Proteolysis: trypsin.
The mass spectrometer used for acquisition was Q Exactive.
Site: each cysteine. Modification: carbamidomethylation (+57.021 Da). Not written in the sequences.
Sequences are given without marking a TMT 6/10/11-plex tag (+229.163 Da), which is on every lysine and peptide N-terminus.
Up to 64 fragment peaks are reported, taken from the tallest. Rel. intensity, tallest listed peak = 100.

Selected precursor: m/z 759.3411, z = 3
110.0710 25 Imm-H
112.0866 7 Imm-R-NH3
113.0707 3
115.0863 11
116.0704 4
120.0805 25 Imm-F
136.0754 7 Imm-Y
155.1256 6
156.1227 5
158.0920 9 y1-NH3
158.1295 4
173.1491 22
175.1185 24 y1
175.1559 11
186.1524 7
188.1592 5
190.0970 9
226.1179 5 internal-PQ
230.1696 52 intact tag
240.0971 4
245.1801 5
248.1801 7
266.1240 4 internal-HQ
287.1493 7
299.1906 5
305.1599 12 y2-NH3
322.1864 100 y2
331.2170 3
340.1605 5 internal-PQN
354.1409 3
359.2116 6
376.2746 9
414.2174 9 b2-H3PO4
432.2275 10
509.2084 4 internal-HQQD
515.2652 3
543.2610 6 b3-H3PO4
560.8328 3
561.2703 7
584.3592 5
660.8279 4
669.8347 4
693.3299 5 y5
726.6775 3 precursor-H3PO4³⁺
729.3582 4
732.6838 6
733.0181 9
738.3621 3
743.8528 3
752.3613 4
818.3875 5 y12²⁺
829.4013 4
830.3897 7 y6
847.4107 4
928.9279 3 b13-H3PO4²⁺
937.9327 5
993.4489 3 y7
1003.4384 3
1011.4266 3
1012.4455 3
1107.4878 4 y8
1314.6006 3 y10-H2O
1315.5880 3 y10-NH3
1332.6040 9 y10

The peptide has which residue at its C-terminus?
The residue is arginine (R).

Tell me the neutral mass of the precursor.
The calculation (m/z − 1.00728) × 3 returns 2275.001 Da.

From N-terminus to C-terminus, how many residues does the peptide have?
The peptide has 15 residues.

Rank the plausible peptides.
S(ph)DEFRPQNYHQQDFR
Posterior probability: 0.99
Alternative assignments: none